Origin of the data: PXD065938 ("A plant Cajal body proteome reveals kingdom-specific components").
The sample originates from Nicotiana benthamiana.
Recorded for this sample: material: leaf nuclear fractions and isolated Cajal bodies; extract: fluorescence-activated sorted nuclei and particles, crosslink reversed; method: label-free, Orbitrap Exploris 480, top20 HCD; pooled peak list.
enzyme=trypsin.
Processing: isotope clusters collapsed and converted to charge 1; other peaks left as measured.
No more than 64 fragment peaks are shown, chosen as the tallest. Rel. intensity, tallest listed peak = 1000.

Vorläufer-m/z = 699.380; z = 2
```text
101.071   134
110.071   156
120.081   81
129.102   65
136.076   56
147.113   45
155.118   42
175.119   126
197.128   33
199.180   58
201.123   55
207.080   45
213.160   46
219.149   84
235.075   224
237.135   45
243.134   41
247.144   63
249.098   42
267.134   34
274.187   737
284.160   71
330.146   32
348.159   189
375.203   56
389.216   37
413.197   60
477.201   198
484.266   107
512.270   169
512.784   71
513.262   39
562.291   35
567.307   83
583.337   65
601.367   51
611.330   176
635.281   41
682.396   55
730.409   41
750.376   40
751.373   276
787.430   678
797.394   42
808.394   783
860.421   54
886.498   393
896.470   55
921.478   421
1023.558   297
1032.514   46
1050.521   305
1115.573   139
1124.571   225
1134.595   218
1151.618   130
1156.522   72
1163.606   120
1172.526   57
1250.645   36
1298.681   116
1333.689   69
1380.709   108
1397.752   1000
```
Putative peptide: VFQHVGEVIDVR (99%)
Molecular formula: C63H100N18O18 | Theoretical neutral mass: 1396.7463 Da | Share of listed intensity explained: 54% | Cleavages seen: 11 of 11 | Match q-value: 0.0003 | Measured neutral mass: 1396.745 Da | Order not fixed by the main ion series: none
Interpreted peaks: 101.071 immonium Q, 110.071 immonium H, 120.081 immonium F, 175.119 y1, 213.160 internal-VI, 219.149 a2, 237.135 internal-HV, 247.144 b2, 274.187 y2, 375.203 b3, 389.216 y3, 567.307 y10-H2O 2+, 583.337 a5, 601.367 y5, 611.330 b5, 730.409 y6, 787.430 y7, 797.394 b7, 886.498 y8, 896.470 b8, 1023.558 y9, 1124.571 b10, 1134.595 y10-NH3, 1151.618 y10, 1298.681 y11, 1397.752 p